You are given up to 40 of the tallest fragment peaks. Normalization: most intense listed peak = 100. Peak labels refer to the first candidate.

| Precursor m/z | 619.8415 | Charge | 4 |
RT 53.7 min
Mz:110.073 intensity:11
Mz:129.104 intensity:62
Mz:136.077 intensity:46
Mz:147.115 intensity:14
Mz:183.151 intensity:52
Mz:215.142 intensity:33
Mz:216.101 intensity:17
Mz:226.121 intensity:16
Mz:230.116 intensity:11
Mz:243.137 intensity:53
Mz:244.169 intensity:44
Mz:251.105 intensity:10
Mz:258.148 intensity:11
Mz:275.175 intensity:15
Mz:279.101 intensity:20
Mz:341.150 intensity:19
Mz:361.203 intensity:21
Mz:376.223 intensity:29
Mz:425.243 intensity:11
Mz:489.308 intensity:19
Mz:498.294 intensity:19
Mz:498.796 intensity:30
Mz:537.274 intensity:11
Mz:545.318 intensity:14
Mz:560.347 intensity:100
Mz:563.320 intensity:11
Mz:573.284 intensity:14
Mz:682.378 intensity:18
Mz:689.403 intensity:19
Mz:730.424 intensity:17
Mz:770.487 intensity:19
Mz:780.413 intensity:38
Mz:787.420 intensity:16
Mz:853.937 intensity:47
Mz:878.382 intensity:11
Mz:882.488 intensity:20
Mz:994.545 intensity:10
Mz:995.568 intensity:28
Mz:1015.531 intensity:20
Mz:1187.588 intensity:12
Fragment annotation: 110.073: H immonium, 129.104: y1-H2O, 136.077: Y immonium, 147.115: y1, 215.142: internal-TL, 230.116: internal-TQ, 251.105: a2, 258.148: y2-NH3, 275.175: y2, 279.101: b2, 376.223: y3, 489.308: y4, 560.347: y5, 730.424: b6, 770.487: y7, 780.413: b13^2+, 853.937: b14^2+
Interpretation: YDIKPLVTLSHYEM[+15.9949]PIALTQK 90%
Modified residues: oxidation on M14
Monoisotopic mass: 2475.3083 Da
Error: +11.5 ppm
Matched intensity: 51%
Cleavages seen: 9 of 20

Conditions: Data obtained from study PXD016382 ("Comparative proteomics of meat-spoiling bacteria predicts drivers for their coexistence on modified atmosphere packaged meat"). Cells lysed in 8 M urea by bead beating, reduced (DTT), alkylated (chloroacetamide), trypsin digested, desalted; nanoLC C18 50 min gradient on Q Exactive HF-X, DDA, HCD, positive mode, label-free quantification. Sample conditions: material: bacterial cells; medium: meat simulation medium; time: exponential growth phase. Digestion of the proteins employed trypsin. Acquisition details: instrument Q Exactive HF-X, fragmentation HCD.